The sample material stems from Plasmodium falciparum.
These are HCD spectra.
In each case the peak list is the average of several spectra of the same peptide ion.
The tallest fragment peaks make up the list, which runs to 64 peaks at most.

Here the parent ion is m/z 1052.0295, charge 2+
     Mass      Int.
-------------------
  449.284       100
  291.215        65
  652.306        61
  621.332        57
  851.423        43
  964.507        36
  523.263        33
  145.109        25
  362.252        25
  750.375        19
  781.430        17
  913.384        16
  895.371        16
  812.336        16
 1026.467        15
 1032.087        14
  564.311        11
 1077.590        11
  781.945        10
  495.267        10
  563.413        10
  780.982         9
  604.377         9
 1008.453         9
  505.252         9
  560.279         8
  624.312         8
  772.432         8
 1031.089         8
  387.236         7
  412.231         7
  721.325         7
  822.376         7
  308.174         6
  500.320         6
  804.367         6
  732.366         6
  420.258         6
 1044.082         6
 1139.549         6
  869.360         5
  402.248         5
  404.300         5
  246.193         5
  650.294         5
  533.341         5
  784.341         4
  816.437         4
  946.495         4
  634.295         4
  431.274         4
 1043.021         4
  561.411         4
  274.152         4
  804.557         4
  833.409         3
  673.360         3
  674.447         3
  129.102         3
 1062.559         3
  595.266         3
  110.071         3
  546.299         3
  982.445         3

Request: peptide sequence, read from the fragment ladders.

Precursor m/z 1052.0295 at 2+ works out to 2102.044 Da neutral mass.

From the C-terminus, the y series, with water plus one proton (19.018) as its origin:
y1 291.215: +272.197 = K(+144.10)
y2 362.252: +71.037 = A
y3 449.284: +87.032 = S
y4 564.311: +115.027 = D
y5 621.332: +57.021 = G
y6 750.375: +129.043 = E
y7 851.423: +101.048 = T
y8 964.507: +113.084 = L/I
y9 1077.590: +113.083 = L/I
From the last y ion up to MH+: 1025.46 = an unassigned stretch

We read the b series from the N-terminus, starting from a proton (1.007):
b1 308.174: +307.167 = Y with the terminal +144.10
b3 523.263: +215.089 = possibly N + T, or Q + S
b4 652.306: +129.043 = E
b? 812.336: +160.030 = possibly C + G
b? 913.384: +101.048 = T
b? 1026.467: +113.083 = L/I
b? 1139.549: +113.082 = L/I

What the steps support is [iTRAQ4plex]-Y[gap 215.089]E[gap 160.030]TLLLTEGDSAK[iTRAQ4plex]; they leave the rest open. L is written for L/I.

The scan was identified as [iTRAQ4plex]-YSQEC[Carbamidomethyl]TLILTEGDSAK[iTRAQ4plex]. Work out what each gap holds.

SQ weighs 215.091, for the gap of 215.089.
C[Carbamidomethyl] weighs 160.031, for the gap of 160.030.
Total: 2102.045 Da calculated, 2102.044 Da from the precursor.

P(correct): 0.99
Fragment ions: tag ion = 145.11, y1 = 291.22, b1 = 308.17, y2 = 362.25, y3-H2O = 431.27, y3 = 449.28, a3 = 495.27, b3-H2O = 505.25, b3 = 523.26, y4-H2O = 546.30, y4 = 564.31, y5 = 621.33, a4 = 624.31, b4-H2O = 634.30, b4 = 652.31, y6-H2O = 732.37, y6 = 750.38, a5 = 784.34, b5 = 812.34, y7-H2O = 833.41, y7 = 851.42, b6-H2O = 895.37, b6 = 913.38, y8-H2O = 946.50, y8 = 964.51, b7-H2O = 1008.45, b7 = 1026.47, precursor-H2O^2+ = 1043.02, y9 = 1077.59, b8 = 1139.55